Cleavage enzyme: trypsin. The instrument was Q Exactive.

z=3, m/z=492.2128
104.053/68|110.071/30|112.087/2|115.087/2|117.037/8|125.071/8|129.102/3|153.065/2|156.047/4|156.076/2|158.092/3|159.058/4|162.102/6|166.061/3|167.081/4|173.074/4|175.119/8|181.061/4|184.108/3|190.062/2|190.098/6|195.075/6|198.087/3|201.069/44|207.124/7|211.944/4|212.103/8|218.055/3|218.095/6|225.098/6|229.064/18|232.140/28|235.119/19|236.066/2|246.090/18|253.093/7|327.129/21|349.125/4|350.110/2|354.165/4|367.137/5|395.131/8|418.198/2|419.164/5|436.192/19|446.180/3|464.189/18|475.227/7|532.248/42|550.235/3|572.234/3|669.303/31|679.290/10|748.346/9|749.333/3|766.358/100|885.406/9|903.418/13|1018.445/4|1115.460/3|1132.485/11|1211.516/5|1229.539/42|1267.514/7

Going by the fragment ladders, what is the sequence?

The 3+ precursor at m/z 492.2128 corresponds to a neutral mass of 1473.617 Da.

y series, read from the C-terminus, starting from water plus a proton (19.018):
y1 175.119: +156.101 = R
y2 232.140: +57.021 = G
y? 475.227: +243.087 = a gap (could be D + Q, or E + N, or G + W, in either order)
y? 532.248: +57.021 = G
y? 669.303: +137.055 = H
y? 766.358: +97.055 = P
y? 903.418: +137.060 = H
y? 1018.445: +115.027 = D
y? 1132.485: +114.040 = N
y? 1229.539: +97.054 = P
Beyond the last y ion, up to the whole peptide (MH+): 245.08 = a gap (could be M + N, in either order)

The steps fix [245.08]PNDHPHG[243.087]GR, where a mass stands for residues that they leave open.

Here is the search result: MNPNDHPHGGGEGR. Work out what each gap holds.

The gap of 245.08 is MN, calculated 245.083.
The gap of 243.087 is GGE, calculated 243.086.
Peptide mass: 1473.617 Da (calculated).

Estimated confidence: 0.99
Peak identities: {"imm(M)": 104.053, "imm(H)": 110.071, "imm(R-NH3)": 112.087, "y(1)-NH3": 158.092, "y(1)": 175.119, "int. NP-CO": 184.108, "int. HP-CO": 207.124, "int. NP": 212.103, "a(2)": 218.095, "int. DH-CO": 225.098, "b(2)-NH3": 229.064, "y(2)": 232.140, "int. HP": 235.119, "b(2)": 246.090, "int. DH": 253.093, "int. PND": 327.129, "int. NDH": 367.137, "int. PNDH": 464.189, "y(5)": 475.227, "y(6)": 532.248, "y(7)": 669.303, "y(8)-H2O": 748.346, "y(8)-NH3": 749.333, "y(8)": 766.358, "y(9)-H2O": 885.406, "y(9)": 903.418, "y(10)": 1018.445, "y(11)-NH3": 1115.460, "y(11)": 1132.485, "y(12)": 1229.539}